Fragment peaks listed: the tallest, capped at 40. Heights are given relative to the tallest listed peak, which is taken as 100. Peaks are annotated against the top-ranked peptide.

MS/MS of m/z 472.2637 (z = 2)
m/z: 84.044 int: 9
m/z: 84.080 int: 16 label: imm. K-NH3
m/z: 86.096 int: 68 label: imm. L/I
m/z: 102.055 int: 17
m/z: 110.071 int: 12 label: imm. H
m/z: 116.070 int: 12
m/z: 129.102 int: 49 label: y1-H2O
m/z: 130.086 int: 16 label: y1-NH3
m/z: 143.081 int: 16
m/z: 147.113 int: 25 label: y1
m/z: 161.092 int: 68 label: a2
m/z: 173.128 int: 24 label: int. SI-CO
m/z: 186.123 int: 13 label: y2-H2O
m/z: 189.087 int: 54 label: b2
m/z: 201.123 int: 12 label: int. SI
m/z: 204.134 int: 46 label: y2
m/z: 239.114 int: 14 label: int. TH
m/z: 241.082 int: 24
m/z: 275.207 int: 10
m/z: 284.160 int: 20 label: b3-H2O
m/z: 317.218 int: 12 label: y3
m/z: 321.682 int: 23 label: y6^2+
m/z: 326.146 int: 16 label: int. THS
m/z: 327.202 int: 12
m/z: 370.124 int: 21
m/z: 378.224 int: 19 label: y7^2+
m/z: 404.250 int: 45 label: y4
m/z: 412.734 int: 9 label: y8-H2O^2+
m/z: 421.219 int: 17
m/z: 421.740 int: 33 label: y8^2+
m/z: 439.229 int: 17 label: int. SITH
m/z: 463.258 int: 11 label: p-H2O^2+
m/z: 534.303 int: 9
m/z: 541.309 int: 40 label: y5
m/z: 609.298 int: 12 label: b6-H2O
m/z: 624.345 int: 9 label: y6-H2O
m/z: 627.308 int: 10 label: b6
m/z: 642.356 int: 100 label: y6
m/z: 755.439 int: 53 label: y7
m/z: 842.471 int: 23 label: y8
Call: TSITHSIGK, 99%
Error: -0.6 ppm; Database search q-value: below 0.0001; Precursor neutral mass: 942.513 Da; Order taken from the database: none

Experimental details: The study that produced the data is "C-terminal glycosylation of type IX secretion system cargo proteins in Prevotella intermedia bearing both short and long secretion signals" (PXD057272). The sample originates from Prevotella intermedia ATCC 25611 = DSM 20706. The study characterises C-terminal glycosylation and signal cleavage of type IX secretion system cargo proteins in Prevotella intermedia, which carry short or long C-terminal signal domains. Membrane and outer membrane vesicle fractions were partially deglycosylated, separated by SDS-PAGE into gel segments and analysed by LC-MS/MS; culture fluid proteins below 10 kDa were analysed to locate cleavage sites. Experimental condition: strain: ATCC 25611; medium: brain-heart infusion and tryptic soy broth with hemin, vitamin K and cysteine; time: 24 h growth. Digestion of the proteins employed trypsin. Recorded on Orbitrap Fusion Lumos.